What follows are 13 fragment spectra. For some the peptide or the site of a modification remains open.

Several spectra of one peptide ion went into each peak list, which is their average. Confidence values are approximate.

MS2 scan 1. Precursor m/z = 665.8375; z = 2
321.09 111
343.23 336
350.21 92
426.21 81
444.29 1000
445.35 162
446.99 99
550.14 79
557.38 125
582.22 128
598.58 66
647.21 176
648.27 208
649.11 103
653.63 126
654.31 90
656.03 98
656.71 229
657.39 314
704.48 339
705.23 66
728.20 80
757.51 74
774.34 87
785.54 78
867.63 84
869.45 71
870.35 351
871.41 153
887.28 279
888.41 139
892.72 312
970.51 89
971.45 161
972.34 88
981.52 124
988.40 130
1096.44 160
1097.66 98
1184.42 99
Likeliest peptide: AYDNYFITPVK, probability 99%
Calculated monoisotopic mass: 1329.6605 Da
Fragment assignments: y3 at 343.23, b3 at 350.21, y4-H2O at 426.21, y4 at 444.29, y4 isotope at 445.35, b4-NH3 at 446.99, y5 at 557.38, precursor-H2O++ at 656.71, y6 at 704.48, b6 at 774.34, y7 at 867.63, b7-H2O at 869.45, b7-NH3 at 870.35, b7-NH3 isotope at 871.41, b7 at 887.28, b7 isotope at 888.41, b8-H2O at 970.51, b8-NH3 at 971.45, b8-NH3 isotope at 972.34, y8 at 981.52, b8 at 988.40, y9 at 1096.44, b10 at 1184.42

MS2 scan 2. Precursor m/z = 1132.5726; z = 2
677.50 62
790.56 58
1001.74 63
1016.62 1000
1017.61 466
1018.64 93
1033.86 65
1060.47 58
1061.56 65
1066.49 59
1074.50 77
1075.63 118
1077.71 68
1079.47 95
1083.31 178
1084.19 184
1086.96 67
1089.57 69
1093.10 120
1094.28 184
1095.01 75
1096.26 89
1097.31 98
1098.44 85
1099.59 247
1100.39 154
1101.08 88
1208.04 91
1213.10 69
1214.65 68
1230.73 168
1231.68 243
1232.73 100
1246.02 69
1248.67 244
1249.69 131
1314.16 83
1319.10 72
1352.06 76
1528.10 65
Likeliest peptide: IYDMTINNALVPEIQPYNR, probability 90%
Calculated monoisotopic mass: 2263.1307 Da
Fragment assignments: y5 at 677.50, y6 at 790.56, y8 at 1016.62, y8 isotope at 1017.61, b11-H2O at 1230.73, b11-NH3 at 1231.68, b11-NH3 isotope at 1232.73, b11 at 1248.67, b11 isotope at 1249.69

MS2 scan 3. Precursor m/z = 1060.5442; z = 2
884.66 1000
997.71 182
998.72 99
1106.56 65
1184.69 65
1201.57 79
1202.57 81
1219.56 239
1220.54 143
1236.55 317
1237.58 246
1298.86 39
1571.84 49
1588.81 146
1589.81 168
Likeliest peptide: NLEDSYTNWIPAAIPFLR, probability 60%
Fragment assignments: y8 at 884.66, y9 at 997.71, y9 isotope at 998.72, b9-NH3 at 1106.56, b10-NH3 at 1219.56, b10-NH3 isotope at 1220.54, b10 at 1236.55, b10 isotope at 1237.58, b14-NH3 at 1571.84, b14 at 1588.81, b14 isotope at 1589.81

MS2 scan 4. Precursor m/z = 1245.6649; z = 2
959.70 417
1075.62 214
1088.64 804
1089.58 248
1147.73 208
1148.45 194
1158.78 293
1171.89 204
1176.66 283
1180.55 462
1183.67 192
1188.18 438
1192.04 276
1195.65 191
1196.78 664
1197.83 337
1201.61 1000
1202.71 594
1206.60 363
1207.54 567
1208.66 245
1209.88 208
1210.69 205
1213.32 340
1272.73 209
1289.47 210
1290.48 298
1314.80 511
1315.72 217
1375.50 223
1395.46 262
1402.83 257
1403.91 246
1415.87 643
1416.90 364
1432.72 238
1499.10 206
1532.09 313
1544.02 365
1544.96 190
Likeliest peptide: YLIELEDAQTLLENEEITLIK, probability 90%
Calculated monoisotopic mass: 2489.3153 Da
Fragment assignments: y8 at 959.70, b9 at 1075.62, y9 at 1088.64, y9 isotope at 1089.58, b10 at 1176.66, y10 at 1201.61, y10 isotope at 1202.71, b11-NH3 at 1272.73, y11 at 1314.80, y11 isotope at 1315.72, b12 at 1402.83, b12 isotope at 1403.91, y12 at 1415.87, y12 isotope at 1416.90, y13 at 1544.02, y13 isotope at 1544.96

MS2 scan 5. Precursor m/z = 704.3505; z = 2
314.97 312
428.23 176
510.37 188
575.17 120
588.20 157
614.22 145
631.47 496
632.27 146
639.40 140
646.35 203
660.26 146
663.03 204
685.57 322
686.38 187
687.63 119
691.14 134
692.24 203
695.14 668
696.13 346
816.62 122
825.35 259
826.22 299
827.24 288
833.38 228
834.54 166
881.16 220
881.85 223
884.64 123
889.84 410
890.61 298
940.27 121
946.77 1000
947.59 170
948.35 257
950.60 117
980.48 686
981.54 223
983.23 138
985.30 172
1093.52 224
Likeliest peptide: NEALFMNNVIDK, probability 90%
Calculated monoisotopic mass: 1406.6864 Da
Fragment assignments: b3 at 314.97, b4 at 428.23, b5 at 575.17, y5 at 588.20, precursor-H2O++ at 695.14, y7 at 833.38, y8 at 980.48, y8 isotope at 981.54, y9 at 1093.52

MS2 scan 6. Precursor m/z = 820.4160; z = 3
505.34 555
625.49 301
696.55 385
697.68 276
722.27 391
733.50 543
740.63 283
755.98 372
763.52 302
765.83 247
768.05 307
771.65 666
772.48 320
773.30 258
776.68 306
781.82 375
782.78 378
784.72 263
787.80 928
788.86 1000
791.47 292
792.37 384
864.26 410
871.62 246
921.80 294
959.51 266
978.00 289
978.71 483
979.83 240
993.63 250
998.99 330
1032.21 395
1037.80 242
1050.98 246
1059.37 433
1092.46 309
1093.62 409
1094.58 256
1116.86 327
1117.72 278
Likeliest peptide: NLDPQISSLVSLVDNMDITQEK, probability 90%
Calculated monoisotopic mass: 2458.2261 Da
Fragment assignments: y4 at 505.34, y6 at 733.50, b16++ or y7 at 864.26, b17++ at 921.80, b18++ at 978.00, y19++ at 1059.37, b20++ at 1092.46, y9 at 1093.62, y9 isotope at 1094.58, y20++ at 1116.86

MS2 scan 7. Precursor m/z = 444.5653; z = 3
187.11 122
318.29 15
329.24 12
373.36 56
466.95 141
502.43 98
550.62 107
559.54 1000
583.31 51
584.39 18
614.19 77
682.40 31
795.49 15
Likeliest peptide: DVNAHIVGAHGNK, probability 99%
Calculated monoisotopic mass: 1330.6742 Da
Fragment assignments: a2 at 187.11, y3 at 318.29, b3 at 329.24, y11+++ at 373.36, y9++ at 466.95, y10++ at 502.43, y11-H2O++ or y11-NH3++ at 550.62, y11++ at 559.54, y6 at 583.31, y6 isotope at 584.39, y7 at 682.40, y8 at 795.49

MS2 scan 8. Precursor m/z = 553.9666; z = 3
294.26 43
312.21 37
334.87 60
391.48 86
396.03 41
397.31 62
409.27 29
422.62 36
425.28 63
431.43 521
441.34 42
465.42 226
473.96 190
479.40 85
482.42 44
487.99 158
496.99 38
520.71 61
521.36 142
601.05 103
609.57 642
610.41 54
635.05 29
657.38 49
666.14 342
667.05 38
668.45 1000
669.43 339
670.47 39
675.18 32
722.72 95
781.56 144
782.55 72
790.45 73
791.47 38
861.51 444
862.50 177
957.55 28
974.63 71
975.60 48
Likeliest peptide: ESLLNHNAIINFFK, probability 99%
Calculated monoisotopic mass: 1658.8780 Da
Fragment assignments: y2 at 294.26, b3-H2O at 312.21, y5++ at 334.87, y6++ at 391.48, b4-H2O at 425.28, b8-H2O++ at 431.43, y3 at 441.34, b9-H2O++ at 487.99, b9++ at 496.99, y10++ at 609.57, y11++ at 666.14, y5 at 668.45, y5 isotope at 669.43, y12++ at 722.72, y6 at 781.56, y6 isotope at 782.55, b7-H2O at 790.45, b7-H2O isotope at 791.47, b8-H2O at 861.51, b8-H2O isotope at 862.50

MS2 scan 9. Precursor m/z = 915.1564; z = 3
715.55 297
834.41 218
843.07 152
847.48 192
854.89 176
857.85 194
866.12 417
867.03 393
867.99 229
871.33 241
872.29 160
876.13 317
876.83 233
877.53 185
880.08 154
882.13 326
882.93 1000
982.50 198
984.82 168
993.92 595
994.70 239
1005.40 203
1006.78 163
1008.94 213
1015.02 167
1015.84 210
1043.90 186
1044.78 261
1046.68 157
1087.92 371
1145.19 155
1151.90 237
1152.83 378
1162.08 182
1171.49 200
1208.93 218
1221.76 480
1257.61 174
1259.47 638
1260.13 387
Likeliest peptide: IITLESTPLNSIKDC(+57.02)ETLGEILAGR, probability 90%
Calculated monoisotopic mass: 2742.4473 Da
Fragment assignments: y7 at 715.55, y18++ at 993.92, b18++ at 1015.02, b19++ or y19++ at 1043.90, y20++ at 1087.92, y22++ at 1208.93, y23++ at 1259.47

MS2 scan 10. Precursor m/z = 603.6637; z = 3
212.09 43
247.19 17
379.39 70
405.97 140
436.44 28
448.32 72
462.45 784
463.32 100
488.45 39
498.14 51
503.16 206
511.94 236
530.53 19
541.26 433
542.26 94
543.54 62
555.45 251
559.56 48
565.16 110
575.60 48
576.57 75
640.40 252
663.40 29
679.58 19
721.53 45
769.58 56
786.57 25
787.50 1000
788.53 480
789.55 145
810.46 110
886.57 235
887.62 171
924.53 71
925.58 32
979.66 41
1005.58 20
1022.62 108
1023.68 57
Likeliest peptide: RLSNQPNLVFVGEHAK, probability 90%
Calculated monoisotopic mass: 1807.9693 Da
Fragment assignments: b7++ at 405.97, b8++ at 462.45, b9-H2O++ or b9-NH3++ at 503.16, b9++ at 511.94, y5 at 541.26, y5 isotope at 542.26, b15+++ at 555.45, b10-H2O++ at 576.57, y6 at 640.40, b12++ at 663.40, y7-H2O at 769.58, y7 at 787.50, y7 isotope at 788.53, b7 at 810.46, y8 at 886.57, y8 isotope at 887.62, b9-NH3 at 1005.58, b9 at 1022.62, b9 isotope at 1023.68

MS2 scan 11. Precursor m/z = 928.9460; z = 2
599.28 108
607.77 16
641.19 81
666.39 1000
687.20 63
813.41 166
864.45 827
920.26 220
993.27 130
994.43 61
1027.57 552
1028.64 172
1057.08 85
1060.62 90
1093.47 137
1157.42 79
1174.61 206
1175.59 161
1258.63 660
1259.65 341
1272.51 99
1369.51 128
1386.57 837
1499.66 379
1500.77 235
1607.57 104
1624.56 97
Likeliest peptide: NNEIQC(+57.02)AYVVFDAVSK, probability 90%
Calculated monoisotopic mass: 1855.8774 Da
Fragment assignments: b5 at 599.28, y6 at 666.39, b7-NH3 at 813.41, y8 at 864.45, precursor-H2O++ at 920.26, b8 at 993.27, b8 isotope at 994.43, y9 at 1027.57, y9 isotope at 1028.64, b10-NH3 at 1174.61, b10-NH3 isotope at 1175.59, y11 at 1258.63, y11 isotope at 1259.65, y12 at 1386.57, y13 at 1499.66, y13 isotope at 1500.77

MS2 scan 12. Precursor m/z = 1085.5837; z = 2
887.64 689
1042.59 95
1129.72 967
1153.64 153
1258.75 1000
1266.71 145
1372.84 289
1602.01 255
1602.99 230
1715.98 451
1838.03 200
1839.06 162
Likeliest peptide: INNLNDDLEELNTLLLSVK, probability 90%
Calculated monoisotopic mass: 2169.1529 Da
Fragment assignments: y8 at 887.64, y10 at 1129.72, b10-NH3 at 1153.64, y11 at 1258.75, b11-NH3 at 1266.71, y14 at 1602.01, y14 isotope at 1602.99, y15 at 1715.98, b16 at 1838.03, b16 isotope at 1839.06

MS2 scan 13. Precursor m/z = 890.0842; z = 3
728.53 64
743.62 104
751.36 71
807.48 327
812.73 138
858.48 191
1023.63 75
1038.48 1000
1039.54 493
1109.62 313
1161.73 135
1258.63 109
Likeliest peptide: AYHEQLSVSEITNSAFEPANMMAK, probability 60%
Fragment assignments: y9 at 1038.48, y9 isotope at 1039.54, y10 at 1109.62

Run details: Sample source (organism): Plasmodium falciparum. These are CID spectra. Fragment masses are of low resolution, good to about 0.5 m/z.